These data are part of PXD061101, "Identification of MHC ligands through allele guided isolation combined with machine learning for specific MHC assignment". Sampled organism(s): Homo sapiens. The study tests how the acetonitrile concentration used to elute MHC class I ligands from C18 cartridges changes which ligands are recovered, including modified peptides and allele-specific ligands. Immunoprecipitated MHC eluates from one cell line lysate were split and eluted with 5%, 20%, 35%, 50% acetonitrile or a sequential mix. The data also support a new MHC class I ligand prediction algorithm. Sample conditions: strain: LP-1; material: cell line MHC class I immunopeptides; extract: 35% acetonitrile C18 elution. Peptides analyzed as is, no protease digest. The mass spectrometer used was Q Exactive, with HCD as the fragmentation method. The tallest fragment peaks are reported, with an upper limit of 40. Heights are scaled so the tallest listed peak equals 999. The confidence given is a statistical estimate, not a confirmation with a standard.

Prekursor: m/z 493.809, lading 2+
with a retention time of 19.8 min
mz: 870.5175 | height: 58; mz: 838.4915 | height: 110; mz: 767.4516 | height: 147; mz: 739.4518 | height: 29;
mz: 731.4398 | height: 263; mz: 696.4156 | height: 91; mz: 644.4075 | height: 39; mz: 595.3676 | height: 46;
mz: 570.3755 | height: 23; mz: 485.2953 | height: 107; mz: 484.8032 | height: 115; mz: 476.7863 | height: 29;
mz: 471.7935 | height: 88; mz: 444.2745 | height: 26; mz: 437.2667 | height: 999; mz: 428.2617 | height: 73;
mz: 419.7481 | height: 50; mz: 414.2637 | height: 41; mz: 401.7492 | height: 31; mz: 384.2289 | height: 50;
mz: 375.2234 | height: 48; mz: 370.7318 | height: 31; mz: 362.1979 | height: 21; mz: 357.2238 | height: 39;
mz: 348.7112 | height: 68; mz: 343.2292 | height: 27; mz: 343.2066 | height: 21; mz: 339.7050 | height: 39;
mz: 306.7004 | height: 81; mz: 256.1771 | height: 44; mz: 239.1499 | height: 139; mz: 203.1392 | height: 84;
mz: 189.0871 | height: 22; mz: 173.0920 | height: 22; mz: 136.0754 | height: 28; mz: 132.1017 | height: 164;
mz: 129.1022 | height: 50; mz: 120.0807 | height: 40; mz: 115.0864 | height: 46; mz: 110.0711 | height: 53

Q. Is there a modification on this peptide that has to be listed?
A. The answer is no.

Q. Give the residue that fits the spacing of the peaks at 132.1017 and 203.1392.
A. The gap comes to 71.0375. The residue that fits is alanine (A), residue mass 71.0371.

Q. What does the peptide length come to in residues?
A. 9 residues in total.

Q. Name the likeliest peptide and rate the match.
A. VRSLRTAAL
Probability: 99%

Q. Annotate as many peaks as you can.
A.
  132.1017 y1
  173.0920 int(TA)
  203.1392 y2
  239.1499 b2-NH3
  256.1771 b2
  306.7004 b5++
  343.2066 b3
  348.7112 b6-NH3++
  357.2238 b6++
  375.2234 y4
  384.2289 b7-NH3++
  419.7481 b8-NH3++
  428.2617 b8++
  444.2745 y8++
  484.8032 precursor-H2O++
  485.2953 precursor-NH3++
  595.3676 b5-NH3
  644.4075 y6
  696.4156 b6-NH3
  731.4398 y7
  767.4516 b7-NH3
  838.4915 b8-NH3
  870.5175 y8-NH3